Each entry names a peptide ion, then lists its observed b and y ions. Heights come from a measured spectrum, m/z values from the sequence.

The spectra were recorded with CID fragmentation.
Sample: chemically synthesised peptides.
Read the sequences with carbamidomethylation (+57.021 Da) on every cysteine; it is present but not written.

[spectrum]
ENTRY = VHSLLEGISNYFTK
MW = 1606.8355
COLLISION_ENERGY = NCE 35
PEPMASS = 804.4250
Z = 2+
m/z	RA	Ion
237.135	17	b2
248.160	5	y2
324.167	15	b3
368.703	13	b7^2
395.229	21	y3
425.245	6	b8^2
437.251	10	b4
525.783	3	b10^2
550.335	37	b5
558.292	18	y4
586.303	7	y10^2
607.314	8	b11^2
672.335	26	y5
679.377	91	b6
686.361	7	y12^2
731.372	11	b13^2
736.399	24	b7
754.891	44	y13^2
759.367	95	y6
849.483	62	b8
872.451	24	y7
929.473	100	y8
936.515	22	b9
1050.558	13	b10
1058.515	74	y9
1171.599	48	y10
1213.621	26	b11
1284.683	31	y11
1360.690	22	b12
1371.715	96	y12
1461.737	10	b13
1508.774	1	y13

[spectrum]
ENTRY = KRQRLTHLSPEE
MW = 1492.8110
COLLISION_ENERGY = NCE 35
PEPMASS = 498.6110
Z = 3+
m/z	RA	Ion
148.060	4	y1
207.135	1	b3^2
277.103	1	y2
285.185	1	b4^2
285.203	1	b2
341.727	1	b5^2
356.169	8	y6^2
374.156	30	y3
392.251	1	b6^2
406.693	8	y7^2
413.262	1	b3
460.780	13	b7^2
461.188	13	y4
463.235	1	y8^2
517.323	12	b8^2
560.839	36	b9^2
569.363	1	b4
574.272	1	y5
605.315	1	y10^2
609.365	3	b10^2
673.886	100	b11^2
683.365	4	y11^2
711.331	1	y6
783.495	1	b6
812.378	1	y7
920.554	1	b7
925.463	1	y8
1081.564	1	y9
1120.670	1	b9

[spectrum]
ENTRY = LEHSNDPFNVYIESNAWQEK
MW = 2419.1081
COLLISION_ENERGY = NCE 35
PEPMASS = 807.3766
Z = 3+
m/z	RA	Ion
234.116	1	b4^2
243.134	1	b2
276.155	7	y2
291.138	1	b5^2
331.169	3	y5^2
380.193	4	b3
388.190	5	y6^2
397.177	2	b7^2
404.214	21	y3
467.225	4	b4
470.712	7	b8^2
496.228	6	y8^2
527.733	13	b9^2
552.770	6	y9^2
577.267	48	b10^2
581.268	10	b5
590.293	52	y4
634.301	15	y10^2
658.799	59	b11^2
661.330	30	y5
683.836	26	y11^2
696.295	14	b6
715.341	53	b12^2
740.857	28	y12^2
775.373	73	y6
779.862	84	b13^2
793.348	18	b7
814.391	11	y13^2
823.378	25	b14^2
862.405	53	y7
862.918	53	y14^2
880.400	29	b15^2
915.918	100	b16^2
920.431	5	y15^2
940.416	10	b8
977.453	10	y16^2
991.448	47	y8
1008.958	91	b17^2
1020.969	8	y17^2
1054.459	22	b9
1072.987	72	b18^2
1089.498	19	y18^2
1104.532	29	y9
1153.527	20	b10
1267.595	21	y10
1316.591	10	b11
1366.664	3	y11
1429.675	3	b12
1480.707	1	y12
1558.717	1	b13
1645.749	1	b14